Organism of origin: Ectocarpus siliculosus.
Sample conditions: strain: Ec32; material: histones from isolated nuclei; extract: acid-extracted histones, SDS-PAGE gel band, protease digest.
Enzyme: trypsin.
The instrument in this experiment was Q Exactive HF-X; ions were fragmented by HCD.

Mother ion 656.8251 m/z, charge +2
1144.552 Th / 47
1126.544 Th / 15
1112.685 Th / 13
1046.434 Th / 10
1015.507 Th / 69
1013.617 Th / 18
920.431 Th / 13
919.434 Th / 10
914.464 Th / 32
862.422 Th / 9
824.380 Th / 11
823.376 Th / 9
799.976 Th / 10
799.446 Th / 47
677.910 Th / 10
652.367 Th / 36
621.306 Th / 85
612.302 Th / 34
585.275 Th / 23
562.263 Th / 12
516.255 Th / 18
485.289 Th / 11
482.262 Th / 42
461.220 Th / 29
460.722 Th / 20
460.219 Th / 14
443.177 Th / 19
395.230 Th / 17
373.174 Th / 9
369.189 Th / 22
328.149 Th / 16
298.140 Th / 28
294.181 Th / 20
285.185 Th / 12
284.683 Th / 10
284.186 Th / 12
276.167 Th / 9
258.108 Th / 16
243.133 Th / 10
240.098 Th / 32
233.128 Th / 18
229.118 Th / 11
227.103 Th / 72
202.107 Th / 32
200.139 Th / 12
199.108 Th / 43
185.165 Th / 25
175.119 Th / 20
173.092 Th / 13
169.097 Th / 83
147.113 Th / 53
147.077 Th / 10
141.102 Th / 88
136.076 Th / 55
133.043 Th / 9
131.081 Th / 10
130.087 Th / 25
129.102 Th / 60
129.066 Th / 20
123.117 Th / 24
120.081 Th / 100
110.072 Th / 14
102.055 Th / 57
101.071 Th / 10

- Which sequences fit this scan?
  1. APETDFGISTFK | 0.99

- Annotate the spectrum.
  102.055 E immonium | 120.081 F immonium | 129.102 y1-H2O | 130.087 y1-NH3 | 141.102 a2 | 147.113 y1 | 169.097 b2 | 199.108 internal PE-CO | 227.103 internal PE | 294.181 y2 | 298.140 b3 | 328.149 internal PET | 395.230 y3 | 443.177 internal PETD | 482.262 y4 | 612.302 y11-H2O 2+ | 621.306 y11 2+ | 652.367 y6 | 914.464 y8 | 1015.507 y9 | 1126.544 y10-H2O | 1144.552 y10

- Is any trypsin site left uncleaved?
  Zero.

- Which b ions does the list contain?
  b2 and b3.

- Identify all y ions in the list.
  y1, y2, y3, y4, y6, y8, y9, y10 and y11.

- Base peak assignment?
  The ion at m/z 120.081 is F immonium, corresponding to the immonium ion of phenylalanine.